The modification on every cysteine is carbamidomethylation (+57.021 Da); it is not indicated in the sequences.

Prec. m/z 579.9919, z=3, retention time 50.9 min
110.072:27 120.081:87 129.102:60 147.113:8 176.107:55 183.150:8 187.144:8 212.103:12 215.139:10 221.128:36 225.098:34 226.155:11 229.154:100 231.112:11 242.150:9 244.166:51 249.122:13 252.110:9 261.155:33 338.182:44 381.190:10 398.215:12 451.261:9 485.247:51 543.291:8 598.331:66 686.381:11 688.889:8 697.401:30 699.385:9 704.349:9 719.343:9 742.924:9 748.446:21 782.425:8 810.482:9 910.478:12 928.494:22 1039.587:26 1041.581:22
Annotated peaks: 110.072 = imm(H); 120.081 = imm(F); 129.102 = y1-18; 147.113 = y1; 187.144 = internal-TL-28; 215.139 = internal-TL; 221.128 = a2; 225.098 = internal-SH; 231.112 = b2-18; 242.150 = internal-QL; 249.122 = b2; 252.110 = internal-HN; 261.155 = y2; 338.182 = internal-LSH; 381.190 = y3-17; 398.215 = y3; 485.247 = y4; 598.331 = y5; 688.889 = y12^2; 697.401 = y6; 699.385 = b6; 782.425 = b7-18; 810.482 = y7; 910.478 = b8-18; 928.494 = b8; 1039.587 = y9; 1041.581 = b9
Best match: FTLSHITQLVLSHNK
How sure: 0.99
Elemental formula: C79H128N22O22; Precursor error: -2.0 ppm; Source protein: Ras suppressor protein 1 (RSU1, Q15404); Species: Homo sapiens

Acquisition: The material is from Homo sapiens. MS2 fragmentation method: HCD.